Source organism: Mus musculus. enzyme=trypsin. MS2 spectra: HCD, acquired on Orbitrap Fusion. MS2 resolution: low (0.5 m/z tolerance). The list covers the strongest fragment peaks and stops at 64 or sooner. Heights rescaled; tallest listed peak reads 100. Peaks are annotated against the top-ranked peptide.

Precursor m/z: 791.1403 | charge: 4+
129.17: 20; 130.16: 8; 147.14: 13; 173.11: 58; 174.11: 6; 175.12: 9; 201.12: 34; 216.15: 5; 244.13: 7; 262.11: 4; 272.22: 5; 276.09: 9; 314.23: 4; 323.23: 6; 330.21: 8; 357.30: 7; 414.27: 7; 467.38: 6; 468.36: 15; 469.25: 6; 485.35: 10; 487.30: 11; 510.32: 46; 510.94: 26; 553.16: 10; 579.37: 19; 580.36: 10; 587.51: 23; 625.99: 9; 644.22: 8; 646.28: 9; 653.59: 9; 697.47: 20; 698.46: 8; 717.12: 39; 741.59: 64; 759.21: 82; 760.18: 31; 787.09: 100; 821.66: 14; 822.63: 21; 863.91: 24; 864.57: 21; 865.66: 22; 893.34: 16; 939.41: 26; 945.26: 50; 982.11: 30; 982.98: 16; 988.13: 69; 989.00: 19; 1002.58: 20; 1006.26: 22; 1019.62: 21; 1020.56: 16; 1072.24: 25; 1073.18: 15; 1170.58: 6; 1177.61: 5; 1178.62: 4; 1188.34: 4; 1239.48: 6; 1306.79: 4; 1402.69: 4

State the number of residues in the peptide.
It contains 28 residues.

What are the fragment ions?
147.14 -> y_1, 357.30 -> y_3, 485.35 -> y_4, 697.47 -> y_6, 1019.62 -> y_9, 510.32 -> y_9++, 717.12 -> y_13++, 553.16 -> y_15+++, 587.51 -> y_16+++, 625.99 -> y_17+++, 1188.34 -> y_21++, 863.91 -> y_23+++, 945.26 -> y_25+++, 988.13 -> y_26+++, 201.12 -> b_2, 330.21 -> b_3, 644.22 -> b_11++, 1402.69 -> b_12, 865.66 -> b_15++, 1072.24 -> b_19++, 893.34 -> b_24+++, 129.17 -> y_1-H2O, 467.38 -> y_4-H2O, 468.36 -> y_4-NH3, 173.11 -> a_2, 646.28 -> a_6, 1002.58 -> y_18++ or y_9-NH3, 469.25 -> y_4-NH3 M+1, 698.46 -> y_6 M+1, 1020.56 -> y_9 M+1

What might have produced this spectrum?
SLENETLNKEEDCHSPTSKPPKPDQPLK
Confidence: 0.99